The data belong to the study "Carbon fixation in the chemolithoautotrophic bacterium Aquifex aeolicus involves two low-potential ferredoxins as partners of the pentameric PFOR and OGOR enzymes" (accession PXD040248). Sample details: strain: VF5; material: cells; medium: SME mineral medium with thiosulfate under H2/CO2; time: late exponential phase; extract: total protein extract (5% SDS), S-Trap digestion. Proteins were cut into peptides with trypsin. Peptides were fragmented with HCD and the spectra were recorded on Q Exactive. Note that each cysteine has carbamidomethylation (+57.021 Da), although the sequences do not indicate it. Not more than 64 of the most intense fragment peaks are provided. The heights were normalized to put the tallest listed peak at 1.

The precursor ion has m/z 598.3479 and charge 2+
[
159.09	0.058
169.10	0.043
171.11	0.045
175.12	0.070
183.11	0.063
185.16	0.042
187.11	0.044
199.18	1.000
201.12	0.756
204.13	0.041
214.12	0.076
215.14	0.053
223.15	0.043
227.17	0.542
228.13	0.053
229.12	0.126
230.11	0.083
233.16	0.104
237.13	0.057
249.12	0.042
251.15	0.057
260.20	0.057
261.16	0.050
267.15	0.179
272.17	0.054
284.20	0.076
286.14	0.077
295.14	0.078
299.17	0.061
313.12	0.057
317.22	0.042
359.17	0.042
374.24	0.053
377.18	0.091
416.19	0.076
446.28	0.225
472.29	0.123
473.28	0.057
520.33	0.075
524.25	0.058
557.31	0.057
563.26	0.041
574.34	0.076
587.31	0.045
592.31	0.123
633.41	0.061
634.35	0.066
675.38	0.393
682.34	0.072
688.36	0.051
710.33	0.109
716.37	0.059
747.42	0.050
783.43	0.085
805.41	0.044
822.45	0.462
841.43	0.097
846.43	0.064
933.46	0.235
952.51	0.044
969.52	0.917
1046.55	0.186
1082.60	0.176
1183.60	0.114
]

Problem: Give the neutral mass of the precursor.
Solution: M = (m/z − 1.00728) × 2 = 1194.681 Da.

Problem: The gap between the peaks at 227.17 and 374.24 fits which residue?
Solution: The two peaks differ by 147.07; this matches phenylalanine (F), residue mass 147.07.

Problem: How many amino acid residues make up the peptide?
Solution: A total of 9 residues.

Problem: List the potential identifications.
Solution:
- ILFFTQWLK, very strong

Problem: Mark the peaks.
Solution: imm W = 159.09, a2 = 199.18, b2 = 227.17, internal-TQ = 230.11, internal-LF-CO = 233.16, internal-FT = 249.12, y2 = 260.20, internal-LF = 261.16, internal-FF-CO = 267.15, internal-FF = 295.14, b3 = 374.24, internal-FTQ = 377.18, internal-TQW = 416.19, y3 = 446.28, internal-FFTQ = 524.25, y4-NH3 = 557.31, y4 = 574.34, y5 = 675.38, y6 = 822.45, y7 = 969.52, y8 = 1082.60
Probably co-isolated: DIGLIVHLSASTDLSPR (3+, m/z 598.66): y1 = 175.12, b2 = 229.12, y2 = 272.17, b3 = 286.14, y4 = 472.29, y5 = 587.31, y6 = 688.36, y8 = 846.43, y9 = 933.46, y10 = 1046.55, y11 = 1183.60